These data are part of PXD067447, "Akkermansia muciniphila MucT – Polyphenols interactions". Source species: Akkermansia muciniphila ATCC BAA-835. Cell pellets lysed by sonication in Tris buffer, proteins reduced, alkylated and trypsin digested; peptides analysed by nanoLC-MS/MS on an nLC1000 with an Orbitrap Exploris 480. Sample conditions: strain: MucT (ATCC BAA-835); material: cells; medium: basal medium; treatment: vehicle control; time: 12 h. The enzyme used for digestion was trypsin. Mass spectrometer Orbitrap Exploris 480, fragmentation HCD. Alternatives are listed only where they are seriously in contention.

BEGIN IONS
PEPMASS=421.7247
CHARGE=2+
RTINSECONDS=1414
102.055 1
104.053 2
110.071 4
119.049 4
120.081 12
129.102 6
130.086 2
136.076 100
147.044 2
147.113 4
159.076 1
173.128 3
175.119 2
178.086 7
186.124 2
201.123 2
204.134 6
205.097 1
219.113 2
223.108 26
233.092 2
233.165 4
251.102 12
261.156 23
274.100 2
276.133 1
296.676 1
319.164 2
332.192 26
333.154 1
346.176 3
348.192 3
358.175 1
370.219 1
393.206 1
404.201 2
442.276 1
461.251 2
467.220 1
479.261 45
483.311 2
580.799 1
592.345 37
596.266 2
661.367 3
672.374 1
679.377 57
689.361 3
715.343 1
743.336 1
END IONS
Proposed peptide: YSIFAGGK
Reliability: near certain, 99%
Modified residues: none
Theoretical neutral mass: 841.4334 Da
Precursor mass error: +1.7 ppm
Bond coverage: 7 of 7
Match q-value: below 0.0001
From protein: Polyprenyl synthetase (Amuc_1264, B2URK4)
Protein positions: 41-48
Precursor neutral mass: 841.435 Da
Ion assignments: imm. Y (136.076) | y7 (679.377) | y5 (479.261) | y6 (592.345) | y4 (332.192) | a2 (223.108) | y3 (261.156) | imm. F (120.081) | b2 (251.102) | y1-H2O (129.102) | y2 (204.134) | y1 (147.113) | y7-H2O (661.367) | SIF internal (348.192) | b3-H2O (346.176) | SI-CO internal (173.128) | b2-H2O (233.092) | y2-H2O (186.124) | SI internal (201.123) | y1-NH3 (130.086) | FA internal (219.113) | y6++ (296.676) | FAG internal (276.133) | FAGG internal (333.154)